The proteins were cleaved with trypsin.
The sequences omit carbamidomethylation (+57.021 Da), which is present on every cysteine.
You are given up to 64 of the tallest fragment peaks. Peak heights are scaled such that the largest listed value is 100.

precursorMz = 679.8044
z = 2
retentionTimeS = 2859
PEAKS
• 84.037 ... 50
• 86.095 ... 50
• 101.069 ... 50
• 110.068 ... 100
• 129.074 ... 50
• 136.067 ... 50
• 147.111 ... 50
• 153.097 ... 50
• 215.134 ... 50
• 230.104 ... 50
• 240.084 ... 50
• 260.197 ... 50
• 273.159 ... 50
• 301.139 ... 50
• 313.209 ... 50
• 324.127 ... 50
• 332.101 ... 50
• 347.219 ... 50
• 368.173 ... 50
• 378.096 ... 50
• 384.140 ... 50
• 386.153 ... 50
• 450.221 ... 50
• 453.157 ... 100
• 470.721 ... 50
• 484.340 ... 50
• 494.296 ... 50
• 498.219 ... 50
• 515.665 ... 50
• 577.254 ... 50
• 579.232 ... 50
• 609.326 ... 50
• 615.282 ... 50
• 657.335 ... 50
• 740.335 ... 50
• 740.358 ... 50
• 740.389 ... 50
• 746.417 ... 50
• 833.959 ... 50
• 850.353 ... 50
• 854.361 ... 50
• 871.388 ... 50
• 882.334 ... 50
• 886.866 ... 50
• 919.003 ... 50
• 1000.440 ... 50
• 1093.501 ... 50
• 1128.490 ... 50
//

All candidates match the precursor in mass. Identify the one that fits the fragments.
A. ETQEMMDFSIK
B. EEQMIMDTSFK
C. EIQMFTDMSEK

(A)

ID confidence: 99%
Peaks accounted for: [(86.095, "immonium L/I"), (101.069, "immonium Q"), (147.111, "y1"), (260.197, "y2"), (494.296, "y4"), (609.326, "y5"), (615.282, "y10^2"), (740.358, "y6"), (854.361, "y7-NH3"), (871.388, "y7"), (1000.440, "y8"), (1128.490, "y9")]